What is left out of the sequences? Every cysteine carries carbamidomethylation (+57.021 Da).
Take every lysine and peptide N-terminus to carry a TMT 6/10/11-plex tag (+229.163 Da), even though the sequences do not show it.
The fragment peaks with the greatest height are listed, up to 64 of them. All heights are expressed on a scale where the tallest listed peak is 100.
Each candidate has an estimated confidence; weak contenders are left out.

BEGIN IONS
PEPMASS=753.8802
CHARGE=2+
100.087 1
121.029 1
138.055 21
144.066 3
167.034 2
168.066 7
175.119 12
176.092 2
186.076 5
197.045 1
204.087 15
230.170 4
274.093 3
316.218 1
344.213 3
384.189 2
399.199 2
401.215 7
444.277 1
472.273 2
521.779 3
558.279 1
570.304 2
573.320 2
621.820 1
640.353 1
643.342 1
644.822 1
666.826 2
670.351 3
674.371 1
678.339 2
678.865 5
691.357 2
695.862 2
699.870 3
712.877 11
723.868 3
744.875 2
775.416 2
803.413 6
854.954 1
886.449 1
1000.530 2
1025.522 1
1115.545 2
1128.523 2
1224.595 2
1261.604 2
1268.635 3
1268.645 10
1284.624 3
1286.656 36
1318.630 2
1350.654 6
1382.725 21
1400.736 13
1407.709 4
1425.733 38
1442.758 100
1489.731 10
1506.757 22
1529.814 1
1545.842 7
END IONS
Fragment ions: [(175.119, "y1"), (230.170, "whole tag"), (316.218, "a1"), (344.213, "b1"), (384.189, "y3-NH3"), (401.215, "y3"), (444.277, "a2"), (472.273, "b2"), (573.320, "b3"), (640.353, "y5-CH4SO"), (666.826, "b9++"), (674.371, "b4"), (744.875, "precursor-H2O++"), (775.416, "a5"), (803.413, "b5"), (886.449, "b6-CH4SO"), (1268.645, "b9-CH4SO"), (1506.757, "precursor")]
Candidate: NQTTEM(+15.99)RPER - fairly confident
Mods: oxidation on M6
Calculated mass: 1505.7459 Da
Explained intensity: 19%
Bond coverage: 7 of 9
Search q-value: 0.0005
Protein match: Cornulin (CRNN, Q9UBG3)
Protein's organism: Homo sapiens
Observed mass: 1505.746 Da

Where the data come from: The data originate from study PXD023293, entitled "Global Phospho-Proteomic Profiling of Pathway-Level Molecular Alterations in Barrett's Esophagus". Taxon: Homo sapiens. Sample details: material: esophageal biopsy; multiplexed: Barrett's esophagus, paired adjacent normal and non-Barrett's control biopsies. The protein sample was treated with trypsin for digestion. Data were collected on Q Exactive HF-X. Note that fragments of known charge are reported as if singly charged.